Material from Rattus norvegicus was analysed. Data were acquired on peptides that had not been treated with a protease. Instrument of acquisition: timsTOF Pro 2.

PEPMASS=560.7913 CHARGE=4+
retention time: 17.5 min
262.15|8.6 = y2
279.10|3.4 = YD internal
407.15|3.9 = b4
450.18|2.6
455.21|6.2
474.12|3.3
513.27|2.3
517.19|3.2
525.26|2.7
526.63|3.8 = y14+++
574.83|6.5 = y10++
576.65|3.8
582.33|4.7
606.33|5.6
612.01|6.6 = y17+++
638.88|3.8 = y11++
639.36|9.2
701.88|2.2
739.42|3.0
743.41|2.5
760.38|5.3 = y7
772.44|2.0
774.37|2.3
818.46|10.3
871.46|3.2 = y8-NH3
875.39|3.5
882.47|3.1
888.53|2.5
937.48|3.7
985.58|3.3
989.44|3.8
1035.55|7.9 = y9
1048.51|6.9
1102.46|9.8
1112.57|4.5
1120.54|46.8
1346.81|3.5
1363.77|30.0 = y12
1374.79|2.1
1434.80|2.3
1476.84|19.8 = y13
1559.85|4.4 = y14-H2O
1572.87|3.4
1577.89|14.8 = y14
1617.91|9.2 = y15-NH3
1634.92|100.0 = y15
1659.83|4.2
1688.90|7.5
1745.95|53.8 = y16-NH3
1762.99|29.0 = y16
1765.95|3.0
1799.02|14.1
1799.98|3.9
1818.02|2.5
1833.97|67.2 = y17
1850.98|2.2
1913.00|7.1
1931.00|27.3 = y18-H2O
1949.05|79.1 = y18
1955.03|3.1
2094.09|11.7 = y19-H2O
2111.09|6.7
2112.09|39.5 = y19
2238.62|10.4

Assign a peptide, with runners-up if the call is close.
GAYDAQGTLSKIFKLGGRDSR (confidence 0.99)

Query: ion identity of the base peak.
Peak m/z 1634.92 -> y15: the last 15 residues (GTLSKIFKLGGRDSR), charge 1+.

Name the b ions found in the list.
b4.

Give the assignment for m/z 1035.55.
At m/z 1035.55: y9, corresponding to the last 9 residues (FKLGGRDSR), charge 1+.

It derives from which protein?
Myelin basic protein (Mbp, P02688), residues 167 to 187.